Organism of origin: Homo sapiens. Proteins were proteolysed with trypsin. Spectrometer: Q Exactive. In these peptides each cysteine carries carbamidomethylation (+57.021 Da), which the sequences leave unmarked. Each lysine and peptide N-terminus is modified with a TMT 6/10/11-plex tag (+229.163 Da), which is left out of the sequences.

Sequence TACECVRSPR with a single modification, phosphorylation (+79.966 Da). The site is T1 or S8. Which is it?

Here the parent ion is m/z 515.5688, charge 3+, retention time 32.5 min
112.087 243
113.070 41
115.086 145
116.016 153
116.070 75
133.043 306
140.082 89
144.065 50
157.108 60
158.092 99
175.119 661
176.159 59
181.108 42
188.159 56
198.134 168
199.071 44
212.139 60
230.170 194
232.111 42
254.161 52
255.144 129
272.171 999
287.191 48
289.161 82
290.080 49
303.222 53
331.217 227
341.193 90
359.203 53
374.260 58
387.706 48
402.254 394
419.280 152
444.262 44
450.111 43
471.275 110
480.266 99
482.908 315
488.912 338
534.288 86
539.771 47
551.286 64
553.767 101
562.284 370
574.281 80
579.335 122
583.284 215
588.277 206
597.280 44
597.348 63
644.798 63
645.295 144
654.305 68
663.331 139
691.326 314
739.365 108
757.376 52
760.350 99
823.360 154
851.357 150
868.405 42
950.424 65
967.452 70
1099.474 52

The modification is assigned to S8: TACECVRS[Phospho]PR. It is S8, and not T1, that fits b2 at 402.254, b3 at 562.284 and b4 at 691.326.

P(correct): 99%
Fragment annotation: {"175.119": "y1", "272.171": "y2", "331.217": "b1", "402.254": "b2", "562.284": "b3", "691.326": "b4", "851.357": "b5", "950.424": "b6", "553.767": "b7++", "157.108": "y1-H2O", "158.092": "y1-NH3", "254.161": "y2-H2O", "255.144": "y2-NH3", "341.193": "y3-H3PO4", "588.277": "b8-H3PO4++", "303.222": "a1", "374.260": "a2", "534.288": "a3", "663.331": "a4", "823.360": "a5", "482.908": "precursor-H3PO4+++", "290.080": "int CE", "450.111": "int CEC", "112.087": "imm(R-NH3)", "133.043": "imm(C(cam))", "230.170": "whole tag"}